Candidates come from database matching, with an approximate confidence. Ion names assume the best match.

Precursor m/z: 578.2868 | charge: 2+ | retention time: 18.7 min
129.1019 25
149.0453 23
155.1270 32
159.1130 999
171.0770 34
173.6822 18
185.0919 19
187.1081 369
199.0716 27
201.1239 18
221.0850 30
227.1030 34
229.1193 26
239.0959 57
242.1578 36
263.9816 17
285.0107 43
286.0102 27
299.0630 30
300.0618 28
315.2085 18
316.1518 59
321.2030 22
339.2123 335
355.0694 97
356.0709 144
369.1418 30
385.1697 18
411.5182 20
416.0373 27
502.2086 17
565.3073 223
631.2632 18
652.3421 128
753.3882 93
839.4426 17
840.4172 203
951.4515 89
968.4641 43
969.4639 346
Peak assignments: 155.1270 y1 | 242.1578 y2 | 339.2123 y3 | 565.3073 y5 | 652.3421 y6 | 753.3882 y7 | 840.4172 y8 | 969.4639 y9 | 187.1081 b2 | 316.1518 b3 | 321.2030 y3-H2O | 951.4515 y9-H2O | 385.1697 b4-H2O | 159.1130 a2 | 185.0919 int(SP) | 201.1239 int(VE-CO) | 227.1030 int(PE) | 229.1193 int(VE)
Match: SVESTSPEPSK[Label:13C(6)15N(2)]
Match probability: 99%
Modified residues: a heavy SILAC label on K11
Elemental formula: C41[13C]6H78N10[15N]2O21
Share of listed intensity explained: 79%
Cleavages seen: 8 of 10
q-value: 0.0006
Stretches of unproven order: S1-V2, P7-E8

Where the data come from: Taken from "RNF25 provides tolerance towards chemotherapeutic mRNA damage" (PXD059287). The material is from Homo sapiens. SILAC HAP1 lysates (RIPA, 500 mM NaCl, sonication) pooled 1:1:1, acetone precipitated, trypsin digested; diGly antibody or TiO2 enrichment, SCX fractionation, StageTips; nanoLC C18 55 cm, DDA top15 HCD on Orbitrap. Sample details: strain: HAP1; material: cells; dose: 5 µM; time: 4 hours; extract: diGly (ubiquitin remnant) peptide enrichment. Enzyme used for proteolysis: trypsin. Instrument: Q Exactive Plus, HCD.